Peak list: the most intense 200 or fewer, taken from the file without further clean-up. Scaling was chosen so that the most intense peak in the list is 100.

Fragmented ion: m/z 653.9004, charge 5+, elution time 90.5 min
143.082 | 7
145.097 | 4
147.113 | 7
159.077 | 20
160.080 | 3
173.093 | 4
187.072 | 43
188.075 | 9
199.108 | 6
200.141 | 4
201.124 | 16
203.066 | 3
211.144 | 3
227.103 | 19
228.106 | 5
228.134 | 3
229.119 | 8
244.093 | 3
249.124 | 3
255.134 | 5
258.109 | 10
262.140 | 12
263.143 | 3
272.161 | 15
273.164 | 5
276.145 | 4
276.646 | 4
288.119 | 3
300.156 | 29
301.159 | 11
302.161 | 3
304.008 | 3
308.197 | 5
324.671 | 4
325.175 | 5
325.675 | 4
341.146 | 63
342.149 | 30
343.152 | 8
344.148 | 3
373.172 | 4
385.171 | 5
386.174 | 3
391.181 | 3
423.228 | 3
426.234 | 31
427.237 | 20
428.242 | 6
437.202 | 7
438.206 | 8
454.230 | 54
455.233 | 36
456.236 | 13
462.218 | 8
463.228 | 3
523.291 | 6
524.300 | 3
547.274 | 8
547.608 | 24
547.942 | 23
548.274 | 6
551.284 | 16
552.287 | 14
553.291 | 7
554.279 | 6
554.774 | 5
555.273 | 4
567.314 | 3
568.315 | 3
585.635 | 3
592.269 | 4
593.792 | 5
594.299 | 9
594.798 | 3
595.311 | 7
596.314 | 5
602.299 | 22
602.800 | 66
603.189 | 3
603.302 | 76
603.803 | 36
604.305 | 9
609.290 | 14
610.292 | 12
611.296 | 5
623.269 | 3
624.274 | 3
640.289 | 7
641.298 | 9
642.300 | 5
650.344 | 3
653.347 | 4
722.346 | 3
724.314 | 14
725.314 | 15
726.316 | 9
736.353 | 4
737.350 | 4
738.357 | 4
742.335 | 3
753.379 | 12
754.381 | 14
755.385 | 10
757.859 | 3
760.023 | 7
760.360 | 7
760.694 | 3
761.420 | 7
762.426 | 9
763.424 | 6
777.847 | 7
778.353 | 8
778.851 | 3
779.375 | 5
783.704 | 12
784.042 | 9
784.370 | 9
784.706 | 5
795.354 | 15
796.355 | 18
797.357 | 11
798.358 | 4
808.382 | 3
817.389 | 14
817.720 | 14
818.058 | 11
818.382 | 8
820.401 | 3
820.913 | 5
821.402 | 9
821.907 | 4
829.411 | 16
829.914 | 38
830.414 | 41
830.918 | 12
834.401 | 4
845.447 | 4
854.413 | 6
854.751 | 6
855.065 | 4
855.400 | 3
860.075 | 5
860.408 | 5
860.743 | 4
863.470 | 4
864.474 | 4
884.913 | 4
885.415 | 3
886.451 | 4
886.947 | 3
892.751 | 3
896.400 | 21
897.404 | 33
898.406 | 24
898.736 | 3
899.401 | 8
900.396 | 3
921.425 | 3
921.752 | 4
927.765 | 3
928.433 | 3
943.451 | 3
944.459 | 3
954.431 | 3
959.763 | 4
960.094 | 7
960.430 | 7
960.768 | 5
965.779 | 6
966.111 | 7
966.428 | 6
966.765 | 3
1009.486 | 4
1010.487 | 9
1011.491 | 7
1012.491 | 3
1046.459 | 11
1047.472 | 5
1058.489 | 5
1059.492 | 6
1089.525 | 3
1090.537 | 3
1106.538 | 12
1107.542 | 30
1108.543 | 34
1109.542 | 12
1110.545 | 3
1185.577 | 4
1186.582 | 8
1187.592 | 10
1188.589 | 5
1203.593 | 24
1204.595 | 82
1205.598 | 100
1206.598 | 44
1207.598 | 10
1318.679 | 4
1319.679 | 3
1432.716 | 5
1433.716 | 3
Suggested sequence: AADLDSDQTATREEFTAFLHPEEFEHMK (90%)
Modified residues: none
Molecular formula: C142H209N37O50S
Precursor mass error: -0.4 ppm
Backbone bonds with an ion: 13 of 27
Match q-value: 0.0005
From protein: Reticulocalbin-1 (RCN1, G3N2L2)
Residues: 177-204
Protein's organism: Bos taurus
Annotation: 143.082 (b2) | 147.113 (y1) | 258.109 (b3) | 592.269 (y9++) | 640.289 (y10-NH3++) | 722.346 (y11++) | 757.859 (y12++) | 760.023 (y18+++) | 760.360 (y18+++ iso1) | 760.694 (y18+++ iso2) | 783.704 (y19+++) | 784.042 (y19+++ iso1) | 784.370 (y19+++ iso2) | 784.706 (y19+++ iso3) | 808.382 (y13++) | 817.389 (y20+++) | 817.720 (y20+++ iso1) | 818.058 (y20+++ iso2) | 860.075 (y21+++) | 860.408 (y21+++ iso1) | 860.743 (y21+++ iso2) | 965.779 (y24+++) | 966.111 (y24+++ iso1) | 1046.459 (y8)

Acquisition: Taxonomy: Bos taurus. Sample conditions: material: testes parenchyma. The peptides come from proteins digested with trypsin. MS instrument: Q Exactive | fragmentation: HCD.